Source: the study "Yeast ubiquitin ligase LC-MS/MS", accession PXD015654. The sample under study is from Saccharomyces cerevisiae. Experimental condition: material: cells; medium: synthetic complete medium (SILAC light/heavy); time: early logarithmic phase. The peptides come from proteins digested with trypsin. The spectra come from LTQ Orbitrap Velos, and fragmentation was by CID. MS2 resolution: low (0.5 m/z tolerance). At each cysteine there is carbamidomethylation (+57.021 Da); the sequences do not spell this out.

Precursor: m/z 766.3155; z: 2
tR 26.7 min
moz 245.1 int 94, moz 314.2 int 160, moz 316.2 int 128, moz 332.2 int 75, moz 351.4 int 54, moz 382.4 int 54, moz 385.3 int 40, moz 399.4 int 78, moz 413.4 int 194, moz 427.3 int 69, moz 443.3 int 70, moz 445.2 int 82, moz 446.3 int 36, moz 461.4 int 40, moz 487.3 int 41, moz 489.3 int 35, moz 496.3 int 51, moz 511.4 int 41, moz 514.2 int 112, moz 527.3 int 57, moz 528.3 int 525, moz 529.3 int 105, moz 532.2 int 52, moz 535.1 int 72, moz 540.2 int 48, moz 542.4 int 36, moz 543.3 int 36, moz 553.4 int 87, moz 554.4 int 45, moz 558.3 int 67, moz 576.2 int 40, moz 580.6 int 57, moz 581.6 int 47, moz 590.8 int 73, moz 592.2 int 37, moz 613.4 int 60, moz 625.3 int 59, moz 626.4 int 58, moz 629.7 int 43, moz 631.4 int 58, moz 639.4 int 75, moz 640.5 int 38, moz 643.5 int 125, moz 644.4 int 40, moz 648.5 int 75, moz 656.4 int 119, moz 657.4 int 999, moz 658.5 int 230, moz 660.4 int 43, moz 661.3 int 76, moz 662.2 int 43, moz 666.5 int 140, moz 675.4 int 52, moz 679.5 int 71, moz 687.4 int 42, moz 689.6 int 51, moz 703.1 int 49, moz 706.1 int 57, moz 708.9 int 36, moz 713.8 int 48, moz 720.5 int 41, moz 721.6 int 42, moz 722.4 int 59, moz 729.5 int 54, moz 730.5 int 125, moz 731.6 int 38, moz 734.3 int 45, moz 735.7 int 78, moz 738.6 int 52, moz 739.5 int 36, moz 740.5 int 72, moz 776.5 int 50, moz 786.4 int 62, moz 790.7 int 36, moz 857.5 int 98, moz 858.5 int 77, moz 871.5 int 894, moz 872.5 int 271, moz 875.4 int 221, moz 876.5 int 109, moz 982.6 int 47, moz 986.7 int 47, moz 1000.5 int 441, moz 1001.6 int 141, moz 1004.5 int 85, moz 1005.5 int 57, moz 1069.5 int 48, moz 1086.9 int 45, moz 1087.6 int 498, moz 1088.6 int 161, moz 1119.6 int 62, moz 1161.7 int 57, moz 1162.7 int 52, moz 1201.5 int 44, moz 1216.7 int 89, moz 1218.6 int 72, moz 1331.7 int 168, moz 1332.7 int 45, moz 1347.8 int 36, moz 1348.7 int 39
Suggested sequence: AEDESEDVEDVER(+10), probability 99%
Modified residues: a heavy SILAC label on R13; Molecular formula: C53[13C]6H92N12[15N]4O31; Calculated mass: 1530.6197 Da; Error: -2.1 ppm; Bond coverage: 10 of 12; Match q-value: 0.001; From protein: Ubiquitin-conjugating enzyme E2-34 kDa (CDC34, P14682); Location: 278-290; Organism: Saccharomyces cerevisiae; Neutral mass: 1530.616 Da
Assigned peaks: {"314.2": "y2", "413.4": "y3", "528.3": "y4", "657.4": "y5", "871.5": "y7", "1000.5": "y8", "1087.6": "y9", "1216.7": "y10", "1331.7": "y11", "666.5": "y11²⁺", "316.2": "b3", "445.2": "b4", "532.2": "b5", "661.3": "b6", "776.5": "b7", "875.4": "b8", "1004.5": "b9", "1119.6": "b10", "1218.6": "b11", "511.4": "y4-NH3", "639.4": "y5-H2O", "982.6": "y8-H2O", "1069.5": "y9-H2O", "427.3": "b4-H2O", "514.2": "b5-H2O", "643.5": "b6-H2O", "857.5": "b8-H2O", "529.3": "y4 iso1", "640.5": "y5-H2O iso1", "644.4": "b6-H2O iso1", "658.5": "y5 iso1", "662.2": "b6 iso1", "872.5": "y7 iso1", "876.5": "b8 iso1", "1001.6": "y8 iso1", "1005.5": "b9 iso1", "1088.6": "y9 iso1", "1332.7": "y11 iso1"}